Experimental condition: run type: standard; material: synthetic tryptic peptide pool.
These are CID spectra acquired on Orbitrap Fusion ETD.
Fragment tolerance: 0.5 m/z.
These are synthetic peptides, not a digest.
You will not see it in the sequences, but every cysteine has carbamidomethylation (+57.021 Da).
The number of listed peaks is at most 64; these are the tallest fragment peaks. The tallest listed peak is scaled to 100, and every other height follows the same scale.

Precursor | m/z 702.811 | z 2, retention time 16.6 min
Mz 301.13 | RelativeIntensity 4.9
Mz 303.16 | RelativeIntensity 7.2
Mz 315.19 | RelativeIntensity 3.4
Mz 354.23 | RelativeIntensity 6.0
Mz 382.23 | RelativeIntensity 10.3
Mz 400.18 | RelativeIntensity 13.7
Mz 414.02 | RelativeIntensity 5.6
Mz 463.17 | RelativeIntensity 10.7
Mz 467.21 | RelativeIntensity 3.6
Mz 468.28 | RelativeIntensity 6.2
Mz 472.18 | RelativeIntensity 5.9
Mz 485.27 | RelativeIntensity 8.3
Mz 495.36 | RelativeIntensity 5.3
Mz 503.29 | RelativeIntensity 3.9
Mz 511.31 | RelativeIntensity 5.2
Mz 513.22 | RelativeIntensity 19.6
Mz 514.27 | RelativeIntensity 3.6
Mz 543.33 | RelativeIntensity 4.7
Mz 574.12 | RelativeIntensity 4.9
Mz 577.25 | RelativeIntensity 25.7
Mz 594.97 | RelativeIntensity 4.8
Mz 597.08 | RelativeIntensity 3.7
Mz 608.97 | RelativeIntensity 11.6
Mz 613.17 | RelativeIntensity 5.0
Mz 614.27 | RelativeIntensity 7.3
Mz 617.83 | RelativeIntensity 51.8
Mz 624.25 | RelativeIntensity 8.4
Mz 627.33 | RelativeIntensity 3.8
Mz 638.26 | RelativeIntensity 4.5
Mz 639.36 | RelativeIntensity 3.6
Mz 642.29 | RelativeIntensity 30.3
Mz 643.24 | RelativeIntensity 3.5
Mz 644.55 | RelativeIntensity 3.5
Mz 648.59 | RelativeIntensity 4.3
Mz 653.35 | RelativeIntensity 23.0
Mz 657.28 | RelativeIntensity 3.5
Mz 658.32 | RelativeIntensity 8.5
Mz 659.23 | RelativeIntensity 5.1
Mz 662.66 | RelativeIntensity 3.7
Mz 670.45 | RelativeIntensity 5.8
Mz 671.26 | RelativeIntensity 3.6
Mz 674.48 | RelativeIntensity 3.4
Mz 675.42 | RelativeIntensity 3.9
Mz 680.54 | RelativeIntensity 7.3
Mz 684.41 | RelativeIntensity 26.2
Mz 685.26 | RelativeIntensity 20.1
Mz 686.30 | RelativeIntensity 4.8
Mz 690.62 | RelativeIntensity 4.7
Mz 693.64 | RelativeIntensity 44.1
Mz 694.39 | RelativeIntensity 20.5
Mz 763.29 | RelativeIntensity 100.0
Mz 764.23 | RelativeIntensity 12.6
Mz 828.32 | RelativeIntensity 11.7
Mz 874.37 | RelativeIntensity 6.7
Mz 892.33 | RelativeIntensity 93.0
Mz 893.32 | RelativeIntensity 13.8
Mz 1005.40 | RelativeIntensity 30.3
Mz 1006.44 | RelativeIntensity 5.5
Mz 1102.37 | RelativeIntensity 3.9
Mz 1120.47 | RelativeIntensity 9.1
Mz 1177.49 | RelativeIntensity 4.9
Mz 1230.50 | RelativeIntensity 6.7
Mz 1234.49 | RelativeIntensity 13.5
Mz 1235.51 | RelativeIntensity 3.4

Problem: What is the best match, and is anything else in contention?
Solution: VAGGDIEGENCGAR 0.99

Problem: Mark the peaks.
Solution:
303.16,y3
382.23,b5-H2O or y7^2
400.18,b5
463.17,y4
485.27,a6
495.36,b6-H2O
503.29,y9^2
513.22,b6
514.27,b6 M+1
577.25,y5
608.97,y12-H2O^2
614.27,a7
617.83,y12^2
624.25,b7-H2O
642.29,b7
643.24,b7 M+1
653.35,y13^2
693.64,precursor-H2O^2
763.29,y7
764.23,y7 M+1
828.32,b9
874.37,y8-H2O
892.33,y8
893.32,y8 M+1
1005.40,y9
1006.44,y9 M+1
1120.47,y10
1177.49,y11
1230.50,b13
1234.49,y12
1235.51,y12 M+1

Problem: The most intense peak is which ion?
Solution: At m/z 763.29: y7, corresponding to the last 7 residues (GENCGAR), charge 1+.

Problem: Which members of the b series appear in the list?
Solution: b5, b6, b7, b9 and b13.